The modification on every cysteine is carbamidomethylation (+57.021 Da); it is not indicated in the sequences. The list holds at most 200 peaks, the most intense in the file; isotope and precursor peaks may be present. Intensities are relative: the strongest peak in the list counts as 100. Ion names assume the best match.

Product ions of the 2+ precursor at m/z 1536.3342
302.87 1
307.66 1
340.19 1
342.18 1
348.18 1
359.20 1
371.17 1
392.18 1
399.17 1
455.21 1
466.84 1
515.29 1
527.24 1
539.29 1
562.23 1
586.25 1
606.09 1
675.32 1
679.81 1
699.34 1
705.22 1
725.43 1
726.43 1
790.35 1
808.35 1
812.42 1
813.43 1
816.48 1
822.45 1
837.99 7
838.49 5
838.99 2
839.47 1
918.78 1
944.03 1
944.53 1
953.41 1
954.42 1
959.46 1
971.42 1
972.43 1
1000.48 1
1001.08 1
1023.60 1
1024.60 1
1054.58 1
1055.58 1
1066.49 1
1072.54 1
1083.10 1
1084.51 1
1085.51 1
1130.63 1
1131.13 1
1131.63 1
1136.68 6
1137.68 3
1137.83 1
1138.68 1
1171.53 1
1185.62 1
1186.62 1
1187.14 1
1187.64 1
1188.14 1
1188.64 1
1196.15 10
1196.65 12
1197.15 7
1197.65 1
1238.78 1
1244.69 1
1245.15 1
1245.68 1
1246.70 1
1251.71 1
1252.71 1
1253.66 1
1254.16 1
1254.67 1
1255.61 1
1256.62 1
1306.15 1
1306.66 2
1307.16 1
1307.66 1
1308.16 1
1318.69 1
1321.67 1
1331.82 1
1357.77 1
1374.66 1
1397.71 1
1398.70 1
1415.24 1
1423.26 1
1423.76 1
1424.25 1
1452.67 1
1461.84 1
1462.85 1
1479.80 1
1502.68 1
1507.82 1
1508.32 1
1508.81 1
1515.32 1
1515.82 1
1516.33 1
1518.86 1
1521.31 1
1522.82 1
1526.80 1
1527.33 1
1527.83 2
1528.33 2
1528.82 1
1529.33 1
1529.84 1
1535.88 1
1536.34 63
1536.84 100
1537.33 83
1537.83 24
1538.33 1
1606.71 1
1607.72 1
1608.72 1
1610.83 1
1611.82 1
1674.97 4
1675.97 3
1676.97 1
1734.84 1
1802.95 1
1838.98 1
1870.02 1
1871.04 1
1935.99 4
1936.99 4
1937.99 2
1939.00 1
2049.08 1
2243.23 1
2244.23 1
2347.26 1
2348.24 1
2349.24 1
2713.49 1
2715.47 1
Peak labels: {"1536.84": "parent++ iso1", "1537.33": "parent++ iso2", "1536.34": "parent++", "1537.83": "parent++ iso3", "1196.65": "y22++ iso1", "1196.15": "y22++", "837.99": "y16++", "1197.15": "y22++ iso2", "1136.68": "y11+", "838.49": "y16++ iso1", "1674.97": "y16+", "1935.99": "b17+", "1936.99": "b17+ iso1", "1675.97": "y16+ iso1", "1137.68": "y11+ iso1", "838.99": "y16++ iso2", "1528.33": "parent-NH3++ iso1", "1527.83": "parent-NH3++", "1937.99": "b17+ iso2", "1397.71": "b12+", "1131.13": "y21++ iso1", "1130.63": "y21++", "1254.16": "y23++ iso1", "1197.65": "y22++ iso3", "1254.67": "y23++ iso2", "1676.97": "y16+ iso2", "359.20": "y3+", "1528.82": "parent-NH3++ iso2", "725.43": "y7+", "1461.84": "y14+", "1185.62": "b10+", "1187.64": "y22-NH3++", "1870.02": "y18-NH3+", "1527.33": "parent-H2O++", "1253.66": "y23++", "1138.68": "y11+ iso2", "1529.33": "parent-NH3++ iso3", "812.42": "b7+", "1423.76": "y26++ iso1", "1871.04": "y18-NH3+ iso1", "1423.26": "y26++", "1610.83": "b14+", "1186.62": "b10+ iso1", "1131.63": "y21++ iso2", "1072.54": "b9+", "1462.85": "y14+ iso1", "839.47": "y8+", "1398.70": "b12+ iso1", "342.18": "y3-NH3+", "944.03": "y18++", "1939.00": "b17+ iso3", "813.43": "b7+ iso1", "2243.23": "y21-NH3+", "1023.60": "y10+", "515.29": "y5+", "455.21": "internal-PIED", "2244.23": "y21-NH3+ iso1", "2713.49": "b25+", "1251.71": "y12+", "944.53": "y18++ iso1", "1424.25": "y26++ iso2", "1245.15": "y23-NH3++", "1611.82": "b14+ iso1", "726.43": "y7+ iso1", "1479.80": "y27++", "1802.95": "b16-H2O+", "2347.26": "b21+", "1024.60": "y10+ iso1", "2049.08": "b18+", "822.45": "y8-NH3+", "1188.14": "y22-NH3++ iso1", "1188.64": "y22-NH3++ iso2", "340.19": "internal-PIE"}
Candidate: ILPIEDMPYLPDGRPIDIALNPLGVPSR (confident)
Modified residues: none | Formula: C140H227N35O40S | Intensity explained: 94% | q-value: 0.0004 | Protein match: DNA-directed RNA polymerase subunit beta (rpoB, P77965) | Species: Synechocystis sp. | Observed mass: 3070.654 Da | Stretches of unproven order: P3-E5, P8-Y9, P11-D12, G13-R14, P15-I16, A19-L20, P22-L23, G24-V25, P26-R28

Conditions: The sample analysed here came from Synechocystis sp. PCC 6803 substr. GT-I. The digesting enzyme was trypsin. Data were collected with HCD fragmentation on Q Exactive HF.